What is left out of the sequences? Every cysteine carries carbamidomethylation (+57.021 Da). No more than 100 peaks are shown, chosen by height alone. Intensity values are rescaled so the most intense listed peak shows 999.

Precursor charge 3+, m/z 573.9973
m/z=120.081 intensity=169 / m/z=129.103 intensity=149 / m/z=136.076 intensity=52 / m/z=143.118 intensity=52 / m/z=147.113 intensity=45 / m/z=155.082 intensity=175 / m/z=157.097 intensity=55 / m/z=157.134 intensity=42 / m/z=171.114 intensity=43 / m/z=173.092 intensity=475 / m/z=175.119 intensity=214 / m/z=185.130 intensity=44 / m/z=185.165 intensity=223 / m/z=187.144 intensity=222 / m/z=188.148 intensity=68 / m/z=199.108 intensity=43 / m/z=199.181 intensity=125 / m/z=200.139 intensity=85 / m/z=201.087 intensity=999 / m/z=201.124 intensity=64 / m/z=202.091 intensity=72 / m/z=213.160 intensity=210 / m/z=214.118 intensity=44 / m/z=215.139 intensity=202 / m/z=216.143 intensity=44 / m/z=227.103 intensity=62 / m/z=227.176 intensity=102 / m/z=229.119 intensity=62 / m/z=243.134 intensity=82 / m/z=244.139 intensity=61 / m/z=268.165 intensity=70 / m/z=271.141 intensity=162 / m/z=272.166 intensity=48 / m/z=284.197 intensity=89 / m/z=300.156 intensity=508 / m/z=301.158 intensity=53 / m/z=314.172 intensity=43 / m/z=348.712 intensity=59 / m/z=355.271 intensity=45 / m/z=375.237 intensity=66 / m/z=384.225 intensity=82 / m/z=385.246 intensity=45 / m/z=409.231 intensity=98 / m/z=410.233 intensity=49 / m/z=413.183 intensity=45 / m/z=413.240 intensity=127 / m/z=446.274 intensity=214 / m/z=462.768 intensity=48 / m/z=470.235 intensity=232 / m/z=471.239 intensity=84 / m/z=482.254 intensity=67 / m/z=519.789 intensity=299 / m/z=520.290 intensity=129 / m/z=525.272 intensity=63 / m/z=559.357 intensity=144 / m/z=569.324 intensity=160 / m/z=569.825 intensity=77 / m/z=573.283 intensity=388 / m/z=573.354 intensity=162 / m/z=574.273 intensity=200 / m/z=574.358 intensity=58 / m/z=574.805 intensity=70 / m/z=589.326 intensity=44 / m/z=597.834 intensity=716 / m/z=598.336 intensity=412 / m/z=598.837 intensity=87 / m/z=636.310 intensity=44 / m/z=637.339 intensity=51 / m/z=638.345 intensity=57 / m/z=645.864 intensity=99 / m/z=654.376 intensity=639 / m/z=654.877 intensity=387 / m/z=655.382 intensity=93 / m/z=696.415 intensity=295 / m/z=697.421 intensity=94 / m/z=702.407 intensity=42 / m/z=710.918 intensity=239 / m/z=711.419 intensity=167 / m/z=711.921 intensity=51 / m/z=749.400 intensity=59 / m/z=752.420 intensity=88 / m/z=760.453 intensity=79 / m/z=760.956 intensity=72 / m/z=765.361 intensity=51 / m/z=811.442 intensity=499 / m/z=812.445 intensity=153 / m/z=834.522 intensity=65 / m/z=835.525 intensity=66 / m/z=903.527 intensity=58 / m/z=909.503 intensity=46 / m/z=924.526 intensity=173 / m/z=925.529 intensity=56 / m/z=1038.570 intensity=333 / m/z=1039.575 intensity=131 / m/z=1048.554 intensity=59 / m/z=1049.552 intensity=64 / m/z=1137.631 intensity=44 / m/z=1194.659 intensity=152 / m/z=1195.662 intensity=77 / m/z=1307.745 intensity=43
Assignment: AEVLLGVNIDHIATVR
Estimated probability: 99%
Modified residues: none
Protein's organism: Photorhabdus laumondii
Measured neutral mass: 1718.970 Da
Fragment matches: 129.103 -> GV-CO internal, 143.118 -> LG-CO internal, 157.097 -> GV internal, 157.134 -> IA-CO internal, 171.114 -> LG internal, 173.092 -> a_2, 175.119 -> y_1, 185.130 -> IA internal, 185.165 -> VL-CO internal, 199.181 -> LL-CO internal, 201.087 -> b_2, 201.124 -> TV internal, 202.091 -> b_2 M+1, 213.160 -> VL internal, 214.118 -> VN internal, 227.176 -> LL internal, 229.119 -> EV internal, 271.141 -> GVN internal, 284.197 -> LLG internal, 300.156 -> b_3, 301.158 -> b_3 M+1, 348.712 -> y_6 2+, 375.237 -> y_3, 384.225 -> LGVN internal, 385.246 -> a_4, 413.240 -> b_4, 446.274 -> y_4, 462.768 -> y_8 2+, 519.789 -> y_9 2+, 520.290 -> y_9 2+ M+1, 559.357 -> y_5, 569.324 -> y_10 2+, 569.825 -> y_10 2+ M+1, 589.326 -> y_11-NH3 2+, 597.834 -> y_11 2+, 598.336 -> y_11 2+ M+1, 598.837 -> y_11 2+ M+2, 645.864 -> y_12-NH3 2+, 654.376 -> y_12 2+, 654.877 -> y_12 2+ M+1, 655.382 -> y_12 2+ M+2, 696.415 -> y_6, 697.421 -> y_6 M+1, 702.407 -> y_13-NH3 2+, 710.918 -> y_13 2+, 711.419 -> y_13 2+ M+1, 711.921 -> y_13 2+ M+2, 760.453 -> y_14 2+, 760.956 -> y_14 2+ M+1, 811.442 -> y_7, 812.445 -> y_7 M+1, 924.526 -> y_8, 925.529 -> y_8 M+1, 1038.570 -> y_9, 1039.575 -> y_9 M+1, 1137.631 -> y_10, 1194.659 -> y_11, 1195.662 -> y_11 M+1, 1307.745 -> y_12

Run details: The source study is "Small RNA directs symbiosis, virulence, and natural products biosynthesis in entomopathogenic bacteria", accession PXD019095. Sample origin: Photorhabdus laumondii. Cleaved with trypsin. Data acquired on Q Exactive.